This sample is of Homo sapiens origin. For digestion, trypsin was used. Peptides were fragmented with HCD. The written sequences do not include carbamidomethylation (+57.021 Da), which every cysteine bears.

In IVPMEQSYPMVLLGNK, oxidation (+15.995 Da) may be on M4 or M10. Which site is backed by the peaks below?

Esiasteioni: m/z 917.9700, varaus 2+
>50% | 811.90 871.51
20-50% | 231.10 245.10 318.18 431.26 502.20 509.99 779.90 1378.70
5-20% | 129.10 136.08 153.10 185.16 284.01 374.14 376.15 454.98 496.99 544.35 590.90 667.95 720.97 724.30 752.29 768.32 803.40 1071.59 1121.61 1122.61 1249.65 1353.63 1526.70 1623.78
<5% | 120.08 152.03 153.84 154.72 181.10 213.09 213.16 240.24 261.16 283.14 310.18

y8+ at 871.51, y10+ at 1121.61 and y12+ at 1378.70: consistent with M4, not with M10. The site is M4: IVPM[+15.9949]EQSYPMVLLGNK.

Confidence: strong, 90%
Peak annotations: 129.10 (y1-H2O+) | 136.08 (imm Y) | 185.16 (a2+) | 213.16 (b2+) | 245.10 (int PM[+15.9949]) | 261.16 (y2+) | 318.18 (y3+) | 374.14 (int PM[+15.9949]E) | 431.26 (y4+) | 502.20 (int PM[+15.9949]EQ) | 544.35 (y5+) | 752.29 (int PM[+15.9949]EQSY) | 779.90 (y14-CH4SO++) | 803.40 (y14-NH3++) | 811.90 (y14++) | 871.51 (y8+) | 1121.61 (y10+) | 1249.65 (y11+) | 1378.70 (y12+)